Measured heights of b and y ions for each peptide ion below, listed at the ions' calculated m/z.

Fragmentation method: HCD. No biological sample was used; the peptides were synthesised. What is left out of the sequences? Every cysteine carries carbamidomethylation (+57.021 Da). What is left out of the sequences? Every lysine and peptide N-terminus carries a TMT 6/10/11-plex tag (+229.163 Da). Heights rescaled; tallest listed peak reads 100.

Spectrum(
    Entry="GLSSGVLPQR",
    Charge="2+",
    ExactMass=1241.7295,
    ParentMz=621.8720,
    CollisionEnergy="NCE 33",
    masses=[175.1190, 287.1917, 303.1775, 400.2303, 400.2757, 487.3078, 513.3143, 574.3398, 612.3828, 631.3613, 669.4042, 730.4297, 756.4363, 843.5137, 956.5524, 1068.6251],
    heights=[82, 25, 2, 36, 24, 13, 9, 8, 5, 28, 11, 72, 12, 100, 8, 15],
    ion=["y1", "b1", "y2", "y3", "b2", "b3", "y4", "b4", "y5", "b5", "y6", "b6", "y7", "b7", "y9", "b9"]
)

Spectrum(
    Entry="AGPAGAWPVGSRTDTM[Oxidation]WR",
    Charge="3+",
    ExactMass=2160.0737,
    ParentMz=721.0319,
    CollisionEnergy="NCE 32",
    masses=[175.1190, 301.2073, 358.2288, 361.1983, 526.3187, 583.3401, 609.2814, 654.3773, 661.3195, 668.8698, 776.9071, 840.4565, 900.9487, 902.4334, 930.9442, 993.9883],
    heights=[26, 26, 16, 5, 5, 16, 37, 63, 5, 11, 100, 32, 11, 5, 16, 11],
    ion=["y1", "b1", "b2", "y2", "b4", "b5", "y4", "b6", "y11++", "b12++", "b14++", "b7", "b16++", "y16++", "y17++", "b17++"]
)

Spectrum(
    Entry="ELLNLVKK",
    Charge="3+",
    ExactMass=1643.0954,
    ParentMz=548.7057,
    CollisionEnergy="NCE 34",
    masses=[359.2128, 367.2704, 376.2757, 416.8047, 472.2969, 473.3467, 530.3682, 585.3809, 586.9102, 634.9208, 643.4522, 699.4238, 733.5336, 812.5079, 832.6021, 911.5764, 1059.7290],
    heights=[66, 25, 53, 35, 35, 23, 66, 29, 88, 61, 100, 30, 36, 25, 7, 12, 5],
    ion=["b1", "y2++", "y1", "y3++", "b2", "y4++", "y5++", "b3", "y6++", "b7++", "y7++", "b4", "y2", "b5", "y3", "b6", "y5"]
)